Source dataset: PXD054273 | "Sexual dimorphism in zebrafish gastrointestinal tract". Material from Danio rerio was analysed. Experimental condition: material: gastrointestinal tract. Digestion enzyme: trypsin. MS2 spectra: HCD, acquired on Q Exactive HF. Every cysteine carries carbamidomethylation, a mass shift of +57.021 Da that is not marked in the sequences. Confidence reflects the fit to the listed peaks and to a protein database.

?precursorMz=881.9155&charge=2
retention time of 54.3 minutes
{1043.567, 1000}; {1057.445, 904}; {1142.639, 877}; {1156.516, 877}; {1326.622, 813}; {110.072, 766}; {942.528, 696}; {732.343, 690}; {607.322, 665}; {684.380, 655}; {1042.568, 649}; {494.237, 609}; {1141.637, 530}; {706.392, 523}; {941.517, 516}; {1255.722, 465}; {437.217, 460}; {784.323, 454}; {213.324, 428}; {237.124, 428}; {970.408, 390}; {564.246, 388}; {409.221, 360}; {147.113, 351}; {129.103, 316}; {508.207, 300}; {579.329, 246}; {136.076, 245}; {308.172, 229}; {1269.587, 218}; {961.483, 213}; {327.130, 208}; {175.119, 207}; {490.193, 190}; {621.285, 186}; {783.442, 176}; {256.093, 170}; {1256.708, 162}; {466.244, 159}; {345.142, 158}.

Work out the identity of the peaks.
y1 (147.113); y5 (564.246); y8 (970.408); y9 (1057.445); y10 (1156.516); y11 (1269.587); y12 (1326.622); y13++ (732.343); b4 (437.217); b5 (494.237); b6 (607.322); b7 (706.392); y1-H2O (129.103); y4-NH3 (490.193); b9-H2O (961.483); a4 (409.221); a5 (466.244); a6 (579.329); LHG internal (308.172); Imm-H (110.072); Imm-Y (136.076)

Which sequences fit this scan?
- GELHGIVSWGYGCAEK 0.99

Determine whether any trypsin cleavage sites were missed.
Zero.

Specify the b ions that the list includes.
b4, b5, b6 and b7.